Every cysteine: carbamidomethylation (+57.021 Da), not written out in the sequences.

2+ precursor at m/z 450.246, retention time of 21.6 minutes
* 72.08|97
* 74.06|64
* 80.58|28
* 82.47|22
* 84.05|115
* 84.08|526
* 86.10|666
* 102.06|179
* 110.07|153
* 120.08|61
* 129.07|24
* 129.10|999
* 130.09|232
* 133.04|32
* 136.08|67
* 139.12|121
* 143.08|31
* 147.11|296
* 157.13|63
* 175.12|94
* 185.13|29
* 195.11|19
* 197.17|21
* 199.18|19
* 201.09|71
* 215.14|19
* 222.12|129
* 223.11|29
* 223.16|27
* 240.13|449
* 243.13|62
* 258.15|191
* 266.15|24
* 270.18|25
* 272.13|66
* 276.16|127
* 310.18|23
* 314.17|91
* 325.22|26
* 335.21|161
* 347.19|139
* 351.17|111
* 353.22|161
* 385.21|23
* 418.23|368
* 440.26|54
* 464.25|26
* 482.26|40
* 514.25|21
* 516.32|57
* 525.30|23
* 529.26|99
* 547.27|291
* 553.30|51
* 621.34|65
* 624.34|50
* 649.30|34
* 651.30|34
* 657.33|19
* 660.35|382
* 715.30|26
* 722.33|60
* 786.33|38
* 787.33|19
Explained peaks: 147.11 is y1, 276.16 is y2, 347.19 is y3, 418.23 is y4, 547.27 is y5, 660.35 is y6, 240.13 is b2, 353.22 is b3, 482.26 is b4, 553.30 is b5, 624.34 is b6, 129.10 is y1-18, 130.09 is y1-17, 258.15 is y2-18, 529.26 is y5-18, 222.12 is b2-18, 223.11 is b2-17, 335.21 is b3-18, 464.25 is b4-18, 84.05 is a1, 325.22 is a3, 525.30 is a5, 143.08 is AA internal, 201.09 is EA internal, 215.14 is LE-28 internal, 243.13 is LE internal, 272.13 is EAA internal, 314.17 is LEA internal, 385.21 is LEAA internal, 84.08 is Imm-K-17, 86.10 is Imm-L/I, 102.06 is Imm-E
Possible peptides:
1. [Gln->pyro-Glu]-QKLEAAEK 0.99
PTMs: cyclisation to pyroglutamate on the N-terminus; Matched intensity: 80%; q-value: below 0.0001; Precursor neutral mass: 898.477 Da; Stretches of unproven order: Q1-K2

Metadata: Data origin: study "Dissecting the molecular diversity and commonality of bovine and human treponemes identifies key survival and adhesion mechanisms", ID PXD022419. Sample conditions: organism: Treponema phagedenis; material: cell pellet. The digesting enzyme was trypsin. The mass spectrometer used for acquisition was Q Exactive.